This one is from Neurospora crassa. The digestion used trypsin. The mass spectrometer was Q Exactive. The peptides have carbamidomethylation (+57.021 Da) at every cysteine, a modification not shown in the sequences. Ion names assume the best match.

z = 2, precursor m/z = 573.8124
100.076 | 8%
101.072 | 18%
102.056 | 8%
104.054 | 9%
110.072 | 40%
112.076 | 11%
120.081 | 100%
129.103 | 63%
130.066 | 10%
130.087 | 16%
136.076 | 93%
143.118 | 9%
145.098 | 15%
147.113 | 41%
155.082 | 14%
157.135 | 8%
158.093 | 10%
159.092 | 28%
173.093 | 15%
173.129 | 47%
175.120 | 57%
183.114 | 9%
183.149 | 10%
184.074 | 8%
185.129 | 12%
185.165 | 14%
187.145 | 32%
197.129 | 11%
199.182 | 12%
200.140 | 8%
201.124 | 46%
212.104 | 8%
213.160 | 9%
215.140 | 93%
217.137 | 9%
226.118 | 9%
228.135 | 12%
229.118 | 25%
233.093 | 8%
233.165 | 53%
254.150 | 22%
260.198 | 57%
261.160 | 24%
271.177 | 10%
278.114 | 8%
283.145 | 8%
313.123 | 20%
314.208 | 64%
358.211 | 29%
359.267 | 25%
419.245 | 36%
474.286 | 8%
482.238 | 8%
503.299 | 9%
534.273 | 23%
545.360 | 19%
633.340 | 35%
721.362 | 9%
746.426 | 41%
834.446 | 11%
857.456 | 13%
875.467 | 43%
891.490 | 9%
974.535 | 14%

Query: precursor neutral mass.
With 1.00728 as the proton mass, (m/z − 1.00728) × 2 = 1145.610 Da.

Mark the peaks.
* 175.120 = y1 +R
* 419.245 = y3 +MI
* 534.273 = y4 +D
* 633.340 = y5 +V
* 746.426 = y6 +L
* 875.467 = y7 +E
* 974.535 = y8 +V
* 173.093 = b2 +AT
* 158.093 = y1-NH3
* 271.177 = y2-NH3
* 857.456 = y7-H2O
* 155.082 = b2-H2O
* 254.150 = b3-H2O
* 145.098 = a2
* 102.056 = immonium E
* 104.054 = immonium M

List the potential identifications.
1. ATVELVDMIR - very high, 99%

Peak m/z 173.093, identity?
Peak at m/z 173.093, assigned b2: the first 2 residues (AT), charge 1+.

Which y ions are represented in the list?
y1, y3, y4, y5, y6, y7 and y8.

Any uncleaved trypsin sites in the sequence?
None were missed.